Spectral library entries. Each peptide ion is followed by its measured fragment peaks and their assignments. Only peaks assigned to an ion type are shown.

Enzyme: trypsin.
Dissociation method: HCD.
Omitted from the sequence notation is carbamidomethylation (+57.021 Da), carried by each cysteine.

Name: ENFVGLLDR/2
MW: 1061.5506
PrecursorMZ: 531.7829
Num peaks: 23
143.118 1 internal GL-CO
158.092 3 y1-NH3
171.113 1 internal GL
175.119 20 y1
216.098 3 a2
226.082 17 b2-H2O
227.065 3 b2-NH3
244.092 24 b2
270.182 1 internal VGL
273.119 5 y2-NH3
290.144 4 y2
304.166 1 internal FVG
373.150 14 b3-H2O
386.204 5 y3-NH3
391.160 7 b3
403.230 12 y3
472.219 1 b4-H2O
516.314 9 y4
529.241 1 b5-H2O
556.313 3 y5-NH3
573.335 100 y5
672.404 36 y6
819.471 22 y7
Posterior probability: 99%

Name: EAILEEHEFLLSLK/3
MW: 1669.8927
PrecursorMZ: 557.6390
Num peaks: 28
147.113 71 y1
173.092 41 a2
173.129 47 internal LS-CO
183.077 35 b2-H2O
199.180 38 internal IL-CO
201.087 33 b2
201.123 42 internal LS
215.140 27 internal LE-CO
227.176 17 internal IL
243.134 43 internal LE
249.098 21 internal EH-H2O
260.197 33 y2
267.109 36 internal EH
296.161 18 b3-H2O
347.229 45 y3
378.141 29 internal EEH-H2O
396.153 20 internal EEH
460.312 33 y4
493.787 73 y8 2+
549.303 44 y9-H2O 2+
573.398 22 y5
613.824 81 y10-H2O 2+
622.828 43 y10 2+
679.371 100 y11 2+
720.465 43 y6
849.506 70 y7
986.566 39 y8
1115.605 32 y9
Posterior probability: 99%

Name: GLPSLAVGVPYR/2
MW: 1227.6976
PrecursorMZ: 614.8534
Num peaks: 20
143.118 29 a2
157.097 11 internal VG
167.081 17 internal PS-H2O
175.119 38 y1
185.092 36 internal PS
201.124 8 internal SL
280.166 16 internal LPS-H2O
298.177 17 internal LPS
341.219 8 internal LAVG
369.214 30 internal PSLA
418.209 15 y3-NH3
435.234 28 y3
529.805 33 y10 2+
534.308 8 y4
591.326 100 y5
690.391 72 y6
761.431 99 y7
874.519 34 y8
961.550 40 y9
1058.606 16 y10
Posterior probability: 99%

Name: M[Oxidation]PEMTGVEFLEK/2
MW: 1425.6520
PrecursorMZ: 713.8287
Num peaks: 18
147.113 100 y1
181.097 71 b2-CH4SO
217.098 27 a2
245.095 71 b2
258.145 56 y2-H2O
276.155 58 y2
310.140 28 b3-CH4SO
346.142 21 a3
374.139 69 b3
536.310 28 y4
640.320 20 y11 2+
647.337 18 y5-H2O
665.352 33 y5
681.839 33 precursor-CH4SO 2+
821.442 27 y7
827.364 22 b8-CH4SO
922.495 33 y8
1053.530 67 y9
Posterior probability: 90%

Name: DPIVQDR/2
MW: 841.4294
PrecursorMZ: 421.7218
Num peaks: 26
158.093 4 y1-NH3
175.119 26 y1
183.149 14 internal PI-CO
185.092 33 a2
185.165 4 internal IV-CO
195.076 1 b2-H2O
211.143 5 internal PI
213.087 22 b2
213.160 1 internal IV
228.134 3 internal VQ
244.093 2 internal QD
273.120 3 y2-NH3
290.146 7 y2
298.177 3 a3
308.161 3 b3-H2O
326.171 10 b3
364.208 11 y6 2+
400.195 3 y3-H2O
401.176 7 y3-NH3
418.204 43 y3
425.242 1 b4
500.248 3 y4-NH3
517.273 100 y4
613.330 2 y5-NH3
630.356 55 y5
727.412 3 y6
Posterior probability: 99%